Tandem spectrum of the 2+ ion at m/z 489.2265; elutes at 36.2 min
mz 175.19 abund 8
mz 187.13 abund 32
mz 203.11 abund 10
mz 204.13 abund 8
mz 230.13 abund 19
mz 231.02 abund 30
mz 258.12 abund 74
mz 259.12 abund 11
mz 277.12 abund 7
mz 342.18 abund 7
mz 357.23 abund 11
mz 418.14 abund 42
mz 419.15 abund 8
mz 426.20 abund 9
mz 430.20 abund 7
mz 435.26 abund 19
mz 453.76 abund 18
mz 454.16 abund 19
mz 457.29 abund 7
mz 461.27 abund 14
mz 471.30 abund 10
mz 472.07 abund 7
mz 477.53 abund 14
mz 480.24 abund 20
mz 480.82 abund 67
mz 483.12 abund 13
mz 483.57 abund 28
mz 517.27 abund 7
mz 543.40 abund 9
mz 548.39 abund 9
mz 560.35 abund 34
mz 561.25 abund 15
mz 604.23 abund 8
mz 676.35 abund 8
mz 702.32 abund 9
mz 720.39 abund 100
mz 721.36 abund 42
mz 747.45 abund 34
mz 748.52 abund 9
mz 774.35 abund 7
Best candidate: AWC(+57.02)VEQGK (near certain, 99%)
Chemical formula: C42H64N12O13S; Calculated mass: 976.4437 Da; Explained intensity: 59%; Backbone bonds with an ion: 5 of 7; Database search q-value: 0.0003
Ions assigned: 204.13 is y2; 461.27 is y4; 231.02 is y4(2+); 560.35 is y5; 720.39 is y6; 453.76 is y7(2+); 258.12 is b2; 418.14 is b3; 517.27 is b4; 774.35 is b6; 187.13 is y2-NH3; 702.32 is y6-H2O; 230.13 is a2; 480.24 is parent-H2O(2+); 419.15 is b3 M+1; 561.25 is y5 M+1; 721.36 is y6 M+1

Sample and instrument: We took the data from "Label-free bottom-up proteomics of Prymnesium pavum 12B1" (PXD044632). The sample comes from Prymnesium parvum. The peptides result from digestion with trypsin. Instrument and fragmentation method: Orbitrap Fusion, CID. Expect fragment mass errors of up to 0.5 m/z.